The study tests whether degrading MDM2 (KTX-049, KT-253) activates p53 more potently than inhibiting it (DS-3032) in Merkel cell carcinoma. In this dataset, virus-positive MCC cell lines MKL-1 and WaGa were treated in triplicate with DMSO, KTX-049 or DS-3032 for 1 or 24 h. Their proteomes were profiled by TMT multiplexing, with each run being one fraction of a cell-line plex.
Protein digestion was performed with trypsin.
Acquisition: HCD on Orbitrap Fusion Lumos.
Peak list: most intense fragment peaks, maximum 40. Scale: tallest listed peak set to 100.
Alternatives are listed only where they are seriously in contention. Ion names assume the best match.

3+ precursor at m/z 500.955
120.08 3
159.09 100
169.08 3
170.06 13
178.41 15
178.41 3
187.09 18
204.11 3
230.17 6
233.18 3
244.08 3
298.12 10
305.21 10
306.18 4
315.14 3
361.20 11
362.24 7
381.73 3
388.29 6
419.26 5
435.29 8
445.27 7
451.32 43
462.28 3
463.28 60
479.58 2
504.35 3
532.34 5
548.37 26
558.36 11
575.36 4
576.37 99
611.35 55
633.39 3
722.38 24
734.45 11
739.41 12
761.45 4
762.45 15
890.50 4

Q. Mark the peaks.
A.
159.09	W immonium
305.21	tag ion
306.18	y(2)(2+)
315.14	WQ internal
362.24	b(1)
435.29	a(2)
445.27	b(2)-H2O
451.32	y(1)
463.28	b(2)
548.37	a(3)
558.36	b(3)-H2O
576.37	b(3)
611.35	y(2)
722.38	y(3)-NH3
734.45	a(4)
739.41	y(3)
762.45	b(4)
890.50	b(5)

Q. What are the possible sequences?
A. (tmtpro)-GTLWQC(cam)K(tmtpro) - confident

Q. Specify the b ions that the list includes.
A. b1, b2, b3, b4 and b5.

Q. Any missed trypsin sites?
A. Count: 0.

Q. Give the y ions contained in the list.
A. y1, y2 and y3.

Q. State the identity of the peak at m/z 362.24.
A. Ion b(1) is the peak at m/z 362.24: the first residue (G), charge 1+.